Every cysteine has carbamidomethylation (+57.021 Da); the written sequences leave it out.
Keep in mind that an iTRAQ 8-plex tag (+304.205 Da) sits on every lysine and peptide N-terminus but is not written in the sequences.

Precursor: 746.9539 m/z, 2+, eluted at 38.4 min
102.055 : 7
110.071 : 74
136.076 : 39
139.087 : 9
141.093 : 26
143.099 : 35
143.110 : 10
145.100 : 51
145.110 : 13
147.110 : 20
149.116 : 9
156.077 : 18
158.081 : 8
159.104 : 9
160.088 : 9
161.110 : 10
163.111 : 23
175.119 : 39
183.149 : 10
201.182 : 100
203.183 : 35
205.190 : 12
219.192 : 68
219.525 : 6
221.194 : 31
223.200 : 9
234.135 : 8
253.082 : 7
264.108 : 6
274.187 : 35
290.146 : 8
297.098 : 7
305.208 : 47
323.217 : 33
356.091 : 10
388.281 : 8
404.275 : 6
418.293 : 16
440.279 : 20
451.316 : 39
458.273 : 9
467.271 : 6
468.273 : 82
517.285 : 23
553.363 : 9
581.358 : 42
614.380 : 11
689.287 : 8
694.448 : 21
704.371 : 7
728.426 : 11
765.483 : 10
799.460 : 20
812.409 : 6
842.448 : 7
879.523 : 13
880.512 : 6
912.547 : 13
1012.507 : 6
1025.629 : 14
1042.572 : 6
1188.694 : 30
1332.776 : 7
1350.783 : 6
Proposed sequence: YILANYK
Estimated confidence: 0.50
Other contenders: YIIANYK 0.50
These differ only by I and L, which have the same mass.
Precursor neutral mass: 1491.893 Da
Identified fragments under the best match:
imm(Y): 136.08
a1: 440.28
y1: 451.32
b1: 468.27
a2: 553.36
b2: 581.36
y2: 614.38
b3: 694.45
y3: 728.43
b4: 765.48
y4: 799.46
b5: 879.52
y5: 912.55
y6: 1025.63
b6: 1042.57

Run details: Species: Penaeus vannamei. Enzyme: trypsin. What were the spectra measured on? Q Exactive HF.